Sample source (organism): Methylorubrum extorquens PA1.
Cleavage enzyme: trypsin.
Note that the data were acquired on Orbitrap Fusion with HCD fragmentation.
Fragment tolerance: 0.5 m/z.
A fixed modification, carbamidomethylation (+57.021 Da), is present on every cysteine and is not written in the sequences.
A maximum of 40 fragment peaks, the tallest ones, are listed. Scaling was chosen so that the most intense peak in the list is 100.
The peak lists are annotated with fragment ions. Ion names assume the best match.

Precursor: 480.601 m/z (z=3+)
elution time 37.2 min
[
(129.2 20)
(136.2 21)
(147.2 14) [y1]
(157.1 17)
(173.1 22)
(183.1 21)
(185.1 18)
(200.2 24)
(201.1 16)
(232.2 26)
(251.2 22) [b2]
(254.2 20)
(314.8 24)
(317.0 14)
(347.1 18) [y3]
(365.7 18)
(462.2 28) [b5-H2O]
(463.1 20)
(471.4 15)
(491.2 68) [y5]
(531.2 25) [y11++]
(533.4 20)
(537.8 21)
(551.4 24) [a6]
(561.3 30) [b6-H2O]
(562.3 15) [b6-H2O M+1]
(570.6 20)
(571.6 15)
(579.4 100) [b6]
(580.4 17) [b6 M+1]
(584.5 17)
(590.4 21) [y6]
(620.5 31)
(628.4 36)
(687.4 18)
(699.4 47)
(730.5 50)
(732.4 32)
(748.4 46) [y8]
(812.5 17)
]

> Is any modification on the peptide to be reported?
Negative.

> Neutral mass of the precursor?
Multiplying (m/z − 1.00728) by 3 gives a neutral mass of 1438.781 Da.

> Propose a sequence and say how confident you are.
HLGATVIGTVGSAEK
Match probability: 0.99

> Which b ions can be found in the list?
b2 and b6.

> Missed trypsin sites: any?
None present.